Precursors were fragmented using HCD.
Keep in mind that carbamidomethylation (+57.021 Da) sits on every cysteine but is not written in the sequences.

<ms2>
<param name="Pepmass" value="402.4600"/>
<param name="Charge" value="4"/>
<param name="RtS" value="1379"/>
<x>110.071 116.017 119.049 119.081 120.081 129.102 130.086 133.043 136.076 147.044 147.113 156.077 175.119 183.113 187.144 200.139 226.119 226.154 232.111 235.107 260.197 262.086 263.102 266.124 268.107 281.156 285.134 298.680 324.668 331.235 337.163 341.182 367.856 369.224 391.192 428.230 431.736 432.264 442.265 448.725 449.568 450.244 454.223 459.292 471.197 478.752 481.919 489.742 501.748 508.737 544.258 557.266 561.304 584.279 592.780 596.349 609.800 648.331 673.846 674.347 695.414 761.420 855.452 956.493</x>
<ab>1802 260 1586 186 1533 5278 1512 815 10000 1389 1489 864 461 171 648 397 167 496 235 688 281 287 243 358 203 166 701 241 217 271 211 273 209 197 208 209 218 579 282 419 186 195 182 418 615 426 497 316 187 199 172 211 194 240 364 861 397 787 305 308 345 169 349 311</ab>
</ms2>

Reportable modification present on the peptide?
No, nothing to report.

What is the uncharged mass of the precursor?
1605.811 Da, from (m/z − 1.00728) × 4.

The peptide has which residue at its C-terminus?
K, that is, lysine.

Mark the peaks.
{"147.113": "y1 +K", "260.197": "y2 +L", "331.235": "y3 +A", "459.292": "y4 +Q", "596.349": "y5 +H", "298.680": "y5 2+", "695.414": "y6 +V", "855.452": "y7 +C", "428.230": "y7 2+", "956.493": "y8 +T", "478.752": "y8 2+", "609.800": "y10 2+ +DF", "673.846": "y11 2+ +K", "449.568": "y11 3+", "481.919": "y12 3+ +P", "129.102": "y1-H2O", "130.086": "y1-NH3", "442.265": "y4-NH3", "226.154": "internal PK", "235.107": "internal DF-CO", "262.086": "internal TC", "263.102": "internal DF", "266.124": "internal HQ", "337.163": "internal HQA", "341.182": "internal PKD", "450.244": "internal HQAL", "110.071": "Imm-H", "120.081": "Imm-F", "133.043": "Imm-C(cam)", "136.076": "Imm-Y", "674.347": "y11 2+ M+1"}

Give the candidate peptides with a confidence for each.
1. YPKDFTCVHQALK | 0.90
Likely also present: FHADICTLSEKER/4 at m/z 402.20, with y1 175.119, b2 285.134, b4 471.197, b5 584.279, y5 648.331, y6 761.420